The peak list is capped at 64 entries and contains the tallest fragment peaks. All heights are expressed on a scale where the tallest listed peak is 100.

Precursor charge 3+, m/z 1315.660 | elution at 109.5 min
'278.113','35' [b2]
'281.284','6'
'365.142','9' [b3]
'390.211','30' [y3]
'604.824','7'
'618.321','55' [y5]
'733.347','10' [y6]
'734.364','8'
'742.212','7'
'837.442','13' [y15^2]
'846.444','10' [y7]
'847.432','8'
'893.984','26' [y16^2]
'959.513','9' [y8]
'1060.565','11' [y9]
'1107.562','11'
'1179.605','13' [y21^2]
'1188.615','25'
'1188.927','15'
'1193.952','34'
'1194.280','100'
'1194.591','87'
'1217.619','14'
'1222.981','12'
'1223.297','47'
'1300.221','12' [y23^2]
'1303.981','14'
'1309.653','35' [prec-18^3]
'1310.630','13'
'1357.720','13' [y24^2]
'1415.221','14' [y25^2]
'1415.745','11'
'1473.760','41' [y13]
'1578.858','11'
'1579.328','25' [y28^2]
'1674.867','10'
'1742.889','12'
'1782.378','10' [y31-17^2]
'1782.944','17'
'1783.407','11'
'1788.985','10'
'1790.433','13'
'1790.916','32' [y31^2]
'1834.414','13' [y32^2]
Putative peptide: NYSPYYNTIDDLKDQ(+0.98)IVDLTVGNNKTLLDIDNTR 90%
Modified residues: deamidation on Q15 | Bond coverage: 16 of 33 | Precursor neutral mass: 3943.958 Da

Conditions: The material is from Homo sapiens. Proteins were digested with trypsin. These are HCD spectra.